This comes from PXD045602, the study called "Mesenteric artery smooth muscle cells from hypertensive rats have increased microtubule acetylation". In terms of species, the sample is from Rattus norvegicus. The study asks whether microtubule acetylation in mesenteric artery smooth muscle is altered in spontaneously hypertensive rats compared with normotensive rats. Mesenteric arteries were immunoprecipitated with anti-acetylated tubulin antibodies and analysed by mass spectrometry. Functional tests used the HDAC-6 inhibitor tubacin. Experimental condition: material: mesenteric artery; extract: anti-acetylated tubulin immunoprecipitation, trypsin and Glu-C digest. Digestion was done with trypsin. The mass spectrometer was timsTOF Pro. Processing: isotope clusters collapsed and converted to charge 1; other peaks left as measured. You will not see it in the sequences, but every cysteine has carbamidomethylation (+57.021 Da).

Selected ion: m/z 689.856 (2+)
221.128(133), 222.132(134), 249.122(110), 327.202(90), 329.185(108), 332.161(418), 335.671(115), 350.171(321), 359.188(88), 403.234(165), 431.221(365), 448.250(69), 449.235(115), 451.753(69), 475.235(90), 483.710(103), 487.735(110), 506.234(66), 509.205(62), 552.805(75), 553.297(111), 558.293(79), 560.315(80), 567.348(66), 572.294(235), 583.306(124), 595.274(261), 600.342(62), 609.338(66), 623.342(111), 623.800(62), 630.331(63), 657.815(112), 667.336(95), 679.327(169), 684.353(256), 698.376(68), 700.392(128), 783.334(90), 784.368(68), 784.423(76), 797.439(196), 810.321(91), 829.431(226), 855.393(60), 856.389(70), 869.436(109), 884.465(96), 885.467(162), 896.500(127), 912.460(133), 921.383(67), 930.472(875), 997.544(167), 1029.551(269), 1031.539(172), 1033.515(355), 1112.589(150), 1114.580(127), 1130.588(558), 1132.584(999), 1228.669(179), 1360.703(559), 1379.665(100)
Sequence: TFTVTEKPEVID 0.99
Modified residues: none | Elemental formula: C62H99N13O22 | Calculated mass: 1377.7028 Da | Explained intensity: 57% | Bond coverage: 10 of 11 | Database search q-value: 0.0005 | Neutral mass: 1377.697 Da
Peak identities:
y4: 475.235
y5: 572.294
y6: 700.392
y7: 829.431
y8: 930.472
y9: 1029.551
y10: 1130.588
b2: 249.122
b3: 350.171
b4: 449.235
b6: 679.327
b9: 1033.515
b10: 1132.584
b11++: 623.342
y8-H2O: 912.460
y10-H2O: 1112.589
y11-H2O++: 630.331
b3-H2O: 332.161
b4-H2O: 431.221
b10-H2O: 1114.580
b10-NH3++: 558.293
b11-NH3: 1228.669
a2: 221.128
internal TEK: 359.188